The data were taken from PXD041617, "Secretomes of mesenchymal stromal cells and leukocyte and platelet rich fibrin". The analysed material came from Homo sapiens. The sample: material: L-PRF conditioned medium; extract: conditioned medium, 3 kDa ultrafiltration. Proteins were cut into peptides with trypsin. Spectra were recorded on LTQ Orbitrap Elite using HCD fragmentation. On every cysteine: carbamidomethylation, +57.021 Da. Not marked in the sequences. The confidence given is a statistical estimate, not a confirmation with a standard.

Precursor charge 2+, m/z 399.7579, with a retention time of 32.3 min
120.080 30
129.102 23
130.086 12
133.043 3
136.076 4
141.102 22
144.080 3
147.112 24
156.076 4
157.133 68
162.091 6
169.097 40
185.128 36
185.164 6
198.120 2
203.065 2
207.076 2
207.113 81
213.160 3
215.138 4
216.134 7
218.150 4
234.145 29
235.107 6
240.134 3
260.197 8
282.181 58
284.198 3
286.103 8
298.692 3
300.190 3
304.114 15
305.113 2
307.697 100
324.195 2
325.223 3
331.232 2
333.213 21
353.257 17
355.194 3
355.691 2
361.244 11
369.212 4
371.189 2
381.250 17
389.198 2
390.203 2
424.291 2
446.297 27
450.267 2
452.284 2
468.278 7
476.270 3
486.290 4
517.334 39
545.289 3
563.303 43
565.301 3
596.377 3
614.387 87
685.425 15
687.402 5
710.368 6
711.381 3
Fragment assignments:
mz,ion
129.102,y1-18
130.086,y1-17
141.102,int(AP-28)
147.112,y1
157.133,a2
169.097,int(AP)
185.128,b2
185.164,int(LV-28)
213.160,int(LV)
215.138,y4-17^2
216.134,y2-18
234.145,y2
240.134,int(APA)
282.181,b3
284.198,int(ALV)
298.692,y6-18^2
300.190,int(LVS)
307.697,y6^2
333.213,y3
381.250,int(PALV)
446.297,y4
468.278,int(PALVS)
517.334,y5
596.377,y6-18
614.387,y6
685.425,y7
Shortlist:
1. IAPALVSK | firm
Chemical formula: C37H67N9O10
Theoretical neutral mass: 797.5011 Da
Error: +0.2 ppm
Matched intensity: 68%
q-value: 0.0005
Protein match: Alpha-enolase (ENO1, P06733)
Protein positions: 73-80
Precursor neutral mass: 797.501 Da
Order not fixed by the main ion series: none